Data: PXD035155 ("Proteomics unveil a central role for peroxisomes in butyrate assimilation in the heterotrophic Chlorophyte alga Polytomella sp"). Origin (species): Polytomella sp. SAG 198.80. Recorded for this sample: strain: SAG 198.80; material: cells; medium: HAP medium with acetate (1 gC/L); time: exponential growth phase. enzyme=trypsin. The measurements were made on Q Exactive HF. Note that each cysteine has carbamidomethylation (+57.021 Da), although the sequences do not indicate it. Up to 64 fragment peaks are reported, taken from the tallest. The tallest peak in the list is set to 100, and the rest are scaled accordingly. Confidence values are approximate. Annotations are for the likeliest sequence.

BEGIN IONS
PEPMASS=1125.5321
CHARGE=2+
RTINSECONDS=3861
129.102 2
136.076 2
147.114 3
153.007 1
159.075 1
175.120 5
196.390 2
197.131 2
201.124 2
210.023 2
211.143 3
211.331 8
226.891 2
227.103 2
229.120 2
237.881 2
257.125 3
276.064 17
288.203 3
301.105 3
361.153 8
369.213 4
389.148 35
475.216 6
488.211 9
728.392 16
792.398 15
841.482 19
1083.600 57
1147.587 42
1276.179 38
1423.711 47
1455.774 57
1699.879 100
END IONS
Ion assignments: 175.120: y1 | 276.064: b2 | 288.203: y2 | 361.153: a3 | 389.148: b3 | 488.211: b4 | 728.392: y6-CH4SO | 792.398: y6 | 841.482: y7-CH4SO | 1083.600: y9-CH4SO | 1147.587: y9
Best match: CDIVEDEEILEIVEM[Oxidation]EIR
Confidence in the match: high, 90%
Elemental formula: C94H156N22O37S2 | Theoretical neutral mass: 2249.0443 Da | Explained intensity: 44% | Bond coverage: 7 of 17 | Protein: Elongation factor Tu (PPAR00522_LOCUS2079, A0A7S0UPJ5) | Precursor neutral mass: 2249.050 Da | Order not shown by the fragments: C1-D2, E5-I9, L10-I12, V13-E16